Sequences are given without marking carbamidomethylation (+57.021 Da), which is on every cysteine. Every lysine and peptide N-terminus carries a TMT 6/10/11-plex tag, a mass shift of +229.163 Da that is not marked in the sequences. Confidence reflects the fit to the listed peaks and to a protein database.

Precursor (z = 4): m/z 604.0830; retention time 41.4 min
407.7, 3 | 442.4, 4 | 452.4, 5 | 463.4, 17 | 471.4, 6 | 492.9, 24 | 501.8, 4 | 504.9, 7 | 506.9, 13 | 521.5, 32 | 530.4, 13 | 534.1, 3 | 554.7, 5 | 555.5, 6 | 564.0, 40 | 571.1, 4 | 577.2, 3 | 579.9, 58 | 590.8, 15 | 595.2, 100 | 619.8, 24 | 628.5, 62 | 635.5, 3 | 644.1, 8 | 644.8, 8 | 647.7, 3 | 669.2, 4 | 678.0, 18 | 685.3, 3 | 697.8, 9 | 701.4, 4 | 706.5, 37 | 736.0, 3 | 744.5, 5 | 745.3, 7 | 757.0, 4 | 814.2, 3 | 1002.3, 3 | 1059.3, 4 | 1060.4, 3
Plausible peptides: {"VNLEESTGVENSPAGARPK": "confident, 99%"}
Molecular formula: C97[13C]8H175N27[15N]2O35; Error: +0.6 ppm; Cleavages seen: 8 of 18; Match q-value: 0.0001; Taxon: Mus musculus; Observed mass: 2412.303 Da
Explained peaks: {"463.4": "y7^2", "506.9": "y8^2", "530.4": "b8^2", "564.0": "y9^2", "579.9": "b9^2", "628.5": "y10^2", "644.8": "b10^2", "678.0": "y11^2", "685.3": "b4", "697.8": "y12-18^2 or y12-17^2", "701.4": "b11^2", "706.5": "y12^2", "736.0": "b12-18^2", "757.0": "y13^2"}

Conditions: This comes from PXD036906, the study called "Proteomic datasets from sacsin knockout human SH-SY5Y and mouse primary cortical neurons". Sample: Mus musculus. Proteins were digested with trypsin. Which fragmentation method? CID. Fragment m/z values are accurate only to about 0.5.